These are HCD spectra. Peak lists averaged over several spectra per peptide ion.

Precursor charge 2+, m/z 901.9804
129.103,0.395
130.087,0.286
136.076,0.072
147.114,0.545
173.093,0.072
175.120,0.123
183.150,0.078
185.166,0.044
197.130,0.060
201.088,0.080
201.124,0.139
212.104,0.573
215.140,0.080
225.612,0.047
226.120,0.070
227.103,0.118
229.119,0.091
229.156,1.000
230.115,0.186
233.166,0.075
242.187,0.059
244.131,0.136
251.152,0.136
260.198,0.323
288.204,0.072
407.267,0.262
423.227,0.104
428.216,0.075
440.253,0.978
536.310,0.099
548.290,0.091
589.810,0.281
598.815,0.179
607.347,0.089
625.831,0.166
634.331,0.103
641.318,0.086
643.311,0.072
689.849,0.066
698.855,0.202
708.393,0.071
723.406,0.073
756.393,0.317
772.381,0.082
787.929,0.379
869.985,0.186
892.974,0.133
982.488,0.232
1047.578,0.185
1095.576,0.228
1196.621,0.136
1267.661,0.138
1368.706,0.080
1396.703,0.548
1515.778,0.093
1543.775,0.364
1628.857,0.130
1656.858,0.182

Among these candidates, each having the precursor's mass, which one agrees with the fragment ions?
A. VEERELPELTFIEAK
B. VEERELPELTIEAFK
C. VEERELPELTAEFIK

The answer is VEERELPELTAEFIK, option C.

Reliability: 0.99
Fragment assignments: 129.10: y1-H2O, 130.09: y1-NH3, 147.11: y1, 173.09: int. TA, 197.13: int. LT-H2O, 201.09: int. AE, 201.12: a2, 215.14: int. LT, 227.10: int. PE, 229.12: b2, 242.19: y2-H2O, 260.20: y2, 407.27: y3, 536.31: y4, 548.29: b9++, 589.81: b10-H2O++, 598.82: b10++, 607.35: y5, 634.33: b11++, 641.32: int. PELTAE, 643.31: b5, 689.85: b12-H2O++, 698.86: b12++, 708.39: y6, 723.41: y12++, 756.39: b6, 787.93: y13++, 892.97: prec-H2O++, 982.49: b8, 1047.58: y9, 1095.58: b9, 1196.62: b10, 1267.66: b11, 1368.71: a12, 1396.70: b12, 1515.78: a13, 1543.78: b13, 1628.86: a14, 1656.86: b14